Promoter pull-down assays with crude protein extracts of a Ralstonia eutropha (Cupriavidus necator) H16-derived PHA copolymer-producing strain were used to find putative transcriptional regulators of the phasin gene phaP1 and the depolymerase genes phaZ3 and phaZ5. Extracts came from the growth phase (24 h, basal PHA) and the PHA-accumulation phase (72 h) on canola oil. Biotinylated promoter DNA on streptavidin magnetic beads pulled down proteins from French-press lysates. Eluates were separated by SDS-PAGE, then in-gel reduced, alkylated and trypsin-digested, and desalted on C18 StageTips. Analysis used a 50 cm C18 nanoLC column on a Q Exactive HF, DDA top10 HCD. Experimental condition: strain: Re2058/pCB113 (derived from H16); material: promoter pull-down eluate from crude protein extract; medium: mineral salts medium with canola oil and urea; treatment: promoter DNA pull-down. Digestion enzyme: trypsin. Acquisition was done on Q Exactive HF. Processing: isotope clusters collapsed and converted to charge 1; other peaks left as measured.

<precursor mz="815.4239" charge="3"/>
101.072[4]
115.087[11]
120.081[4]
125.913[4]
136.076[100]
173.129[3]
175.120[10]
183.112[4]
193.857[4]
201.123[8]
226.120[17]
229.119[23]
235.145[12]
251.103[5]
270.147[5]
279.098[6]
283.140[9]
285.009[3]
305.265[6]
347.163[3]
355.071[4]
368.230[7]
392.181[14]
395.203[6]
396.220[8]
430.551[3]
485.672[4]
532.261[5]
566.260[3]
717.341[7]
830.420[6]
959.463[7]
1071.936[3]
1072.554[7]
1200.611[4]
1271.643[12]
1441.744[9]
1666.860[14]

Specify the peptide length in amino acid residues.
22 residues long.

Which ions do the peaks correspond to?
101.072  imm Q
136.076  imm Y
175.120  y1
201.123  a2
226.120  internal PQ
229.119  b2
251.103  internal DY-CO
279.098  internal DY
283.140  internal PQG
392.181  b3
395.203  y3
396.220  internal LPQG
532.261  y4
717.341  y6
830.420  y7
959.463  y8
1072.554  y9
1200.611  y10
1271.643  y11
1441.744  y13
1666.860  y15

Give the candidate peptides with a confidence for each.
1) IDYVSSLPQGIAQLELGQHGYR [99%]